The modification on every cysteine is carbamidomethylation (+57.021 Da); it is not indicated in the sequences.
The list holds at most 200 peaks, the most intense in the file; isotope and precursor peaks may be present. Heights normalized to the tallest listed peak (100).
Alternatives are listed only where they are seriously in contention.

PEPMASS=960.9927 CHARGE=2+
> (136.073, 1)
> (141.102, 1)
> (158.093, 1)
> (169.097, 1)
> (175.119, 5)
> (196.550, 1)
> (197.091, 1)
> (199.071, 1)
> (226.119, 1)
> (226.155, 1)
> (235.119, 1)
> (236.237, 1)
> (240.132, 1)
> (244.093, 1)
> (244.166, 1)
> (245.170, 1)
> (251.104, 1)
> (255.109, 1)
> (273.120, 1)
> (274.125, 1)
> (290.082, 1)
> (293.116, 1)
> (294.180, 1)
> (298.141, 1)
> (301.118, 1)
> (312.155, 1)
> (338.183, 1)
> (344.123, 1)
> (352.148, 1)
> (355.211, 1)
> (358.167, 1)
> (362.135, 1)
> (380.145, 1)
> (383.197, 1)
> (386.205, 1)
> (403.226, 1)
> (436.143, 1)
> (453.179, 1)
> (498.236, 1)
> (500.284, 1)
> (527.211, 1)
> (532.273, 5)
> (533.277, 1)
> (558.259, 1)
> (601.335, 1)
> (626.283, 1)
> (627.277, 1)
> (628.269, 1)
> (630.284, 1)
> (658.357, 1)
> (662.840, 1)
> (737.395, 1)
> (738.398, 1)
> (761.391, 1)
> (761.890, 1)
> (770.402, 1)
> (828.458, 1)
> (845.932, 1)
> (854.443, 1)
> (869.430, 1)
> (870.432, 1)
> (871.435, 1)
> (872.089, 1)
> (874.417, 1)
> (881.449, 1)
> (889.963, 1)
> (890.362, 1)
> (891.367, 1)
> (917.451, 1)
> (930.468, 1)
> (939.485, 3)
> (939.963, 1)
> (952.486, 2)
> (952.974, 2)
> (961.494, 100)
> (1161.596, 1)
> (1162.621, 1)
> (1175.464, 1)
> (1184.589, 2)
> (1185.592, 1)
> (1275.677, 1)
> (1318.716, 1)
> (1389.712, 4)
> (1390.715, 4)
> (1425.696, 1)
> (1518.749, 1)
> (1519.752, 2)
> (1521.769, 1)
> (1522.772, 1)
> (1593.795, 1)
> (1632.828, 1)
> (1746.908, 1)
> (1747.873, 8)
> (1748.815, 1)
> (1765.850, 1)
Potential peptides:
  [Acetyl]-TAPAPTRPNVNLDELDR, secure
Modified residues: acetylation on the N-terminus
Formula: C81H133N25O29
Precursor error: +0.4 ppm
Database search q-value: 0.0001
Neutral mass: 1919.971 Da
Peak annotations: 141.102 (internal AP-CO); 158.093 (y1-NH3+); 169.097 (internal AP); 175.119 (y1+); 197.091 (b2-H2O+); 240.132 (internal APA); 273.120 (y2-NH3+); 274.125 (y2-NH3+ iso1); 312.155 (b3+); 355.211 (internal PTR); 383.197 (b4+); 386.205 (y3-NH3+); 403.226 (y3+); 532.273 (y4+); 533.277 (y4+ iso1); 737.395 (b7+); 738.398 (b7+ iso1); 761.391 (y13-NH3++); 874.417 (y7+); 930.468 (b9-H2O+); 952.486 (p-NH3++); 1161.596 (b11+); 1184.589 (y10+); 1185.592 (y10+ iso1); 1389.712 (b13+); 1390.715 (b13+ iso1); 1518.749 (b14+); 1519.752 (b14+ iso1); 1521.769 (y13-NH3+); 1522.772 (y13-NH3+ iso1)

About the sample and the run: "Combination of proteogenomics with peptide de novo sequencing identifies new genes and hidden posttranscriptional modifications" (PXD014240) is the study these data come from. Species of origin: Sordaria macrospora. Experimental condition: strain: R19027 (wild type); genotype: wild type; genome: PRJNA391581; material: mycelium; time: 7 days; medium: BMM liquid medium; method: trypsin digestion, pH 8. Digest: trypsin.